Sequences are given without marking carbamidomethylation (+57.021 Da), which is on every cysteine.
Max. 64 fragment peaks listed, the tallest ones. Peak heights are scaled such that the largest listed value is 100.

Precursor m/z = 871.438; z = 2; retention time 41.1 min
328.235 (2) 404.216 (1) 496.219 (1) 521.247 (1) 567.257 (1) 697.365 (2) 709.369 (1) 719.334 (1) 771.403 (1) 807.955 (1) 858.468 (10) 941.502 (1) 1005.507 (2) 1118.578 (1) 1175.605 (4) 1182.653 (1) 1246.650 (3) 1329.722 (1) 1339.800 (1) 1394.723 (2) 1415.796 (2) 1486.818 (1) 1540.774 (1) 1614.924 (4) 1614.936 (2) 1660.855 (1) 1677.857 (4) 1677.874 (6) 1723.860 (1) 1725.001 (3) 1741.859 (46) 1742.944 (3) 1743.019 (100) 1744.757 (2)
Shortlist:
1. NSFFAGLM[Oxidation]PSEIEKR 0.90
Modifications: oxidation on M8
Elemental formula: C77H120N20O24S
Calculated monoisotopic mass: 1740.8505 Da
Cleavages seen: 7 of 14
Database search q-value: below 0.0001
Fragment ions: 496.22 -> b4, 567.26 -> b5, 697.37 -> y12++, 858.47 -> y7, 941.50 -> y8-CH4SO, 1005.51 -> y8, 1118.58 -> y9, 1175.61 -> y10, 1182.65 -> y11-CH4SO, 1246.65 -> y11, 1329.72 -> y12-CH4SO, 1540.77 -> y13, 1741.86 -> p

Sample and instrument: The sample was sourced from Chryseobacterium nematophagum. Experimental condition: material: culture supernatant (secreted proteins); time: overnight culture; extract: TCA precipitation. Peptides were generated by digestion with trypsin. Run on timsTOF HT.